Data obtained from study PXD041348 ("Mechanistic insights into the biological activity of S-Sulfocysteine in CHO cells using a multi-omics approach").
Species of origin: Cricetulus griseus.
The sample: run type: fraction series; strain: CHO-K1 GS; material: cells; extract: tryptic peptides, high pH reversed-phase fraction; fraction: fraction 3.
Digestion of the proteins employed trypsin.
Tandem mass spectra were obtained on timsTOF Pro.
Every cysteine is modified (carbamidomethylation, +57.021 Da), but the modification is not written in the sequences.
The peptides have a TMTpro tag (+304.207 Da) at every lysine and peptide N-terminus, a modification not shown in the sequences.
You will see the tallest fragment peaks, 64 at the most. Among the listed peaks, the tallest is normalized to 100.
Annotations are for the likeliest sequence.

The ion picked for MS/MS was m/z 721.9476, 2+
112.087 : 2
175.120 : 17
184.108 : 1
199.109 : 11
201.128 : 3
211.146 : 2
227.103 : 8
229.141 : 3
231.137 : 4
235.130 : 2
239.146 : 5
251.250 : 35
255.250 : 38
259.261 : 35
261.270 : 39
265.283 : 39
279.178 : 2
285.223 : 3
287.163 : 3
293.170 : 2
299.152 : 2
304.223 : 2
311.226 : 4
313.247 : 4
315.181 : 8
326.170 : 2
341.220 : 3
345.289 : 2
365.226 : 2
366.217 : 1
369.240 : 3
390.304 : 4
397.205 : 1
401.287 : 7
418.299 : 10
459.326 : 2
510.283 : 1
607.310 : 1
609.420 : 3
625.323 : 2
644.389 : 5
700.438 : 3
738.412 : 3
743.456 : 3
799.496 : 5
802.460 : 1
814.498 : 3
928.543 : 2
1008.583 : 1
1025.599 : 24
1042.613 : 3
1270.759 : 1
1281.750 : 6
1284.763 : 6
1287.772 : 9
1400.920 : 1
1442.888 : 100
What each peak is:
ion	m/z
precursor	1442.888
y9	1025.599
y1	175.120
b1	418.299
y3	401.287
b3	644.389
y7	799.496
a1	390.304
b4	743.456
b7	1042.613
b5	814.498
y6	700.438
y8	928.543
imm. R-NH3	112.087
y9-NH3	1008.583
Putative peptide: LPEVALDLLR (confidence 99%)
Calculated monoisotopic mass: 1441.8829 Da
Precursor mass error: -1.6 ppm
Bond coverage: 7 of 9
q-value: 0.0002
Protein: Myb-binding protein 1A isoform X3 (Mybbp1a, A0A9J7GDD4)
Location: 263-272
Organism: Cricetulus griseus
Observed mass: 1441.881 Da